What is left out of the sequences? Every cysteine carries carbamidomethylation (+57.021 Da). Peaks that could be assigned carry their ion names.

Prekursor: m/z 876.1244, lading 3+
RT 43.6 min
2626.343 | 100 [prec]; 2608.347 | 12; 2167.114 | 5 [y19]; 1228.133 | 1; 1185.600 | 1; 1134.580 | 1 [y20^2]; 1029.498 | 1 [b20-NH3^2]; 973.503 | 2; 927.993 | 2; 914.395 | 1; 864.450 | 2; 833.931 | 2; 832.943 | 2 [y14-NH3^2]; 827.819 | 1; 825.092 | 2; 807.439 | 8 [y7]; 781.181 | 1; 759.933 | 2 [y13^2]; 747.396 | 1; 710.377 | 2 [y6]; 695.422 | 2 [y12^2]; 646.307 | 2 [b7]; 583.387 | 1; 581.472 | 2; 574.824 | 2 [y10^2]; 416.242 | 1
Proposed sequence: VGTTTDAQGNYEIKNVKPGTYTIR
Posterior probability: 90%
Elemental formula: C114H184N32O39; Monoisotopic mass: 2625.3398 Da; Share of listed intensity explained: 79%; Taxon: Flavobacterium johnsoniae; Observed mass: 2625.351 Da

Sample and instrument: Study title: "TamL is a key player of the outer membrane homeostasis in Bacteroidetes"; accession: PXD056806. The material is from Flavobacterium johnsoniae. The sample: medium: CYE medium. The digesting enzyme was trypsin. These spectra were measured on timsTOF Pro.